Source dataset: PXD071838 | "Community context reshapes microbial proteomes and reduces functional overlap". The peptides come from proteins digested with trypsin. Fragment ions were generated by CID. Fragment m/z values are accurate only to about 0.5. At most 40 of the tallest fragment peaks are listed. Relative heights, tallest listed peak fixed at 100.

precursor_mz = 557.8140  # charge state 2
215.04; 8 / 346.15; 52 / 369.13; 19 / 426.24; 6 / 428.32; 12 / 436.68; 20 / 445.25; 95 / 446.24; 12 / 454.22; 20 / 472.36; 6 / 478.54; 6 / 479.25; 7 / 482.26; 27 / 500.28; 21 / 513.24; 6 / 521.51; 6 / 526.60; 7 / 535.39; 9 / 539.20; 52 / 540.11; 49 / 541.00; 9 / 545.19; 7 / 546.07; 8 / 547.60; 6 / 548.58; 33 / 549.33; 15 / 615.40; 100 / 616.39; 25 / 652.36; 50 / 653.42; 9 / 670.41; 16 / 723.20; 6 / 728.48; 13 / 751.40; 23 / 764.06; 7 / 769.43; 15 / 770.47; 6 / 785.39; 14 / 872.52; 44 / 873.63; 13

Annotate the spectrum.
y3 = 346.15 | y4 = 445.25 | y6 = 615.40 | y7 = 728.48 | y8 = 785.39 | y9 = 872.52 | y9^2 = 436.68 | b5 = 500.28 | b7 = 670.41 | b8 = 769.43 | b4-18 = 369.13 | b5-18 = 482.26 | b6-18 = 539.20 | b7-18 = 652.36 | b8-18 = 751.40 | a2 = 215.04 | a5 = 472.36 | p-18^2 = 548.58 | y4 M+1 = 446.24 | y6 M+1 = 616.39 | b7-18 M+1 = 653.42 | b8 M+1 = 770.47 | y9 M+1 = 873.63

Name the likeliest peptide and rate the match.
EISGLGIVGNR
Match confidence: very strong, 99%

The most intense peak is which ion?
That peak, m/z 615.40, is y6: the last 6 residues (GIVGNR), charge 1+.

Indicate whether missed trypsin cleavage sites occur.
Count: 0.

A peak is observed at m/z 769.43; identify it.
Ion: b8. m/z: 769.43. Corresponds to the first 8 residues (EISGLGIV), charge 1+.

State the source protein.
DNA segregation ATPase FtsK/SpoIIIE, S-DNA-T family (SAMN02745229_03257, A0A1M6C2L6, Butyrivibrio fibrisolvens), residues 437 to 447.